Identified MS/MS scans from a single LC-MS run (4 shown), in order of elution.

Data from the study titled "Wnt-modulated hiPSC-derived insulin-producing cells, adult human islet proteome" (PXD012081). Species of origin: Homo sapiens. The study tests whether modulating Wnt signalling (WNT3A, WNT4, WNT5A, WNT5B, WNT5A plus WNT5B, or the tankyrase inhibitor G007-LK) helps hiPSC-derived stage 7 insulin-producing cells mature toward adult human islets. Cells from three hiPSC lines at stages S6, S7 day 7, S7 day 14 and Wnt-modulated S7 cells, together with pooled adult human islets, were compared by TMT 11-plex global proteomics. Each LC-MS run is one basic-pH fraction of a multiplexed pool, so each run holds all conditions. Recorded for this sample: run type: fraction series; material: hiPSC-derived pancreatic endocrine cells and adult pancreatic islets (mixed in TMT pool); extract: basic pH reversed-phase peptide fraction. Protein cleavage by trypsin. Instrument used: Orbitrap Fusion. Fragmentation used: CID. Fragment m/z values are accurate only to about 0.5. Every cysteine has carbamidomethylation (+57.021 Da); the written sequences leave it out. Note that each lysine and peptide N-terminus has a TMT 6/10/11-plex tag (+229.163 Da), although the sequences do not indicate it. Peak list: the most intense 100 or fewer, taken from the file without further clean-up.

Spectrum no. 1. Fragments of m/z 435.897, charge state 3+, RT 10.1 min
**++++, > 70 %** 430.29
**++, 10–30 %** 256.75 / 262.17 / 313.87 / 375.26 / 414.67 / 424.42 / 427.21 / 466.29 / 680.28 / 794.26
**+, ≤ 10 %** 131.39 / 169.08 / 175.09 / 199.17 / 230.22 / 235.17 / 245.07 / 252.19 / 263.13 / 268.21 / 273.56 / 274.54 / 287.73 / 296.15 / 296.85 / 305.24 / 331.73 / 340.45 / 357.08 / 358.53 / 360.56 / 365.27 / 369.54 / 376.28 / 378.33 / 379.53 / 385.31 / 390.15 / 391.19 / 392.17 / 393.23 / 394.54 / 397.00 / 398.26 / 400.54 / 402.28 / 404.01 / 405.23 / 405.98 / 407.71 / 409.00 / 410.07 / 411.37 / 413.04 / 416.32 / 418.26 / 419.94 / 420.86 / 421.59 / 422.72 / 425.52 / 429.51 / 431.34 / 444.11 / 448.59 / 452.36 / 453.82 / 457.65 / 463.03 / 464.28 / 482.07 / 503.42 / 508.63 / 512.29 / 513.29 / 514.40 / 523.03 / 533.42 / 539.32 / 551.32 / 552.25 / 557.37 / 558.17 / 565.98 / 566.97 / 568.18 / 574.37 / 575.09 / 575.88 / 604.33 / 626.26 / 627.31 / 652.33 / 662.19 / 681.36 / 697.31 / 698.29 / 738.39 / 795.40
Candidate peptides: {"YASENHLSR": "very strong, 99%"}
Chemical formula: C53[13C]4H89N16[15N]O18
Assigned peaks:
- y4^2, 256.75
- y2, 262.17
- y5^2, 313.87
- y3, 375.26
- y3 iso1, 376.28
- b1, 393.23
- precursor-H2O^3, 430.29
- b2, 464.28
- b6^2, 466.29
- y4, 512.29
- y4 iso1, 513.29
- b3, 551.32
- b3 iso1, 552.25
- y5, 626.26
- y5 iso1, 627.31
- b4, 680.28
- b4 iso1, 681.36
- b5, 794.26
- b5 iso1, 795.40

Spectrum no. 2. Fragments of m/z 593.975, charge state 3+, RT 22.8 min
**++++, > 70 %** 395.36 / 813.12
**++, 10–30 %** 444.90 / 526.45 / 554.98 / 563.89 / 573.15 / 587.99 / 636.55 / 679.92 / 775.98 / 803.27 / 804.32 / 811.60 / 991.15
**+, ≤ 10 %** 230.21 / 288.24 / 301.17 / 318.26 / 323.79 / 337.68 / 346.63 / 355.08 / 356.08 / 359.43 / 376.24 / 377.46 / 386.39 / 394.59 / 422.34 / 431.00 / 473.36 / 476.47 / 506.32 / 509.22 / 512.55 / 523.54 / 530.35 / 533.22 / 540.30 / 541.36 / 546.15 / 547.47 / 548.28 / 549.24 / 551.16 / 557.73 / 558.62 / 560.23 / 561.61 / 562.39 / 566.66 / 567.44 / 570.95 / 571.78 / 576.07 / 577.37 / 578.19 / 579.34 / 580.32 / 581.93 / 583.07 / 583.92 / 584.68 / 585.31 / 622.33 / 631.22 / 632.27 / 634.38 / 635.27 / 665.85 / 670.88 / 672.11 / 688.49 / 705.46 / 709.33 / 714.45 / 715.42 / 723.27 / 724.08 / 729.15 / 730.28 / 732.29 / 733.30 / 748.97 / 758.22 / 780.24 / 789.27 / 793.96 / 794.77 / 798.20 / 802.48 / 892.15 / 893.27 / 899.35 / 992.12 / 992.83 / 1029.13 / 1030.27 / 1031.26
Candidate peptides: {"SKDVYGYSSCR": "very strong, 99%"}
Chemical formula: C71[13C]8H124N18[15N]2O24S
Assigned peaks:
- b3^2, 395.36
- b4^2, 444.90
- b5^2, 526.45
- b6^2, 554.98
- precursor-H2O^3, 587.99
- b7^2, 636.55
- b8^2, 679.92
- b9-H2O^2, 714.45
- y6, 729.15
- y6 iso1, 730.28
- y10^2, 732.29
- b3, 789.27
- b10^2, 803.27
- y7, 892.15
- y7 iso1, 893.27
- y8, 991.15
- y8 iso1, 992.12

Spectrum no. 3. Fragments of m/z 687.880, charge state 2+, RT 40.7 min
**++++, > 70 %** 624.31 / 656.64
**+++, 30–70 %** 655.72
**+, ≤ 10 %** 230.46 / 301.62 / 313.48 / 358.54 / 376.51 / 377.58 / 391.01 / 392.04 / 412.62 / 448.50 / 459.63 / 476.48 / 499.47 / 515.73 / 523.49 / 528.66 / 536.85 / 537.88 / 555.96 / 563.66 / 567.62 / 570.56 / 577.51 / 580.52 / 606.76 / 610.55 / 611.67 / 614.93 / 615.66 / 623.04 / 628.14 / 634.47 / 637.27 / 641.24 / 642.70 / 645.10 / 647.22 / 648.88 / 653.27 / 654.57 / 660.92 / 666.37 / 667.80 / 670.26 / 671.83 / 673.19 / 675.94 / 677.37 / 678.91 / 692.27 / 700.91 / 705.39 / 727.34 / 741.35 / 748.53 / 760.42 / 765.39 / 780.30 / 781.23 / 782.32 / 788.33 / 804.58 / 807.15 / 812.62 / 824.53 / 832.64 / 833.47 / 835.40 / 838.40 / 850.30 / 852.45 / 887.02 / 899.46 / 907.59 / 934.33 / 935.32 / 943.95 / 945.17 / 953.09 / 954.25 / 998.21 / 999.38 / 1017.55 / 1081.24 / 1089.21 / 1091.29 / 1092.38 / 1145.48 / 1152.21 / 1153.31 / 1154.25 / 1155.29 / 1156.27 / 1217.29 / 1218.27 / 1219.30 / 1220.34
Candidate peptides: {"M(ox)VSAAFM(ox)K": "strong, 90%"}
Chemical formula: C55[13C]8H105N11[15N]2O16S2
Assigned peaks:
- b4, 634.47
- y6, 899.46

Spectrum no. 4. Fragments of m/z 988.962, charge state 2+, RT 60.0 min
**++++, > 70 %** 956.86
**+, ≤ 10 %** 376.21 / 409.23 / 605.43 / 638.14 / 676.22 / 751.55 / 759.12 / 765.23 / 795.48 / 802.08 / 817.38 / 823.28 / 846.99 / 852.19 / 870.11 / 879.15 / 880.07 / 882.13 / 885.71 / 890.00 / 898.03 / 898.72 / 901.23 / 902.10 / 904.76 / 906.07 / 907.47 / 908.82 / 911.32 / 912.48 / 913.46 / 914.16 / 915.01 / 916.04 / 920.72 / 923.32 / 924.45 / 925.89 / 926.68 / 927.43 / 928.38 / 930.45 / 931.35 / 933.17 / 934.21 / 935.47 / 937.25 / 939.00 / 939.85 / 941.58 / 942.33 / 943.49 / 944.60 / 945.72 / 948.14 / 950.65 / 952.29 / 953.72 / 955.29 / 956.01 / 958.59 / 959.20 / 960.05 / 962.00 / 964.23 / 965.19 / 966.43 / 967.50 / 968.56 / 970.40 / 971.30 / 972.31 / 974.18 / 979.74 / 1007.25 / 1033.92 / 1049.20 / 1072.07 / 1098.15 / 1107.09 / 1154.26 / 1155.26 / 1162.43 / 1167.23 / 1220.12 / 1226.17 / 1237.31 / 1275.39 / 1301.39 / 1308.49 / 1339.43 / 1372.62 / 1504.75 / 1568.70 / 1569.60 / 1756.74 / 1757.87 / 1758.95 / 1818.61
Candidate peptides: {"SCQAM(ox)FQQINDSFR": "strong, 90%"}
Chemical formula: C80[13C]4H130N23[15N]O27S2
Assigned peaks:
- y3, 409.23
- b6, 970.40
- b6 iso1, 971.30
- precursor-H2O^2, 979.74
- b11, 1568.70
- b11 iso1, 1569.60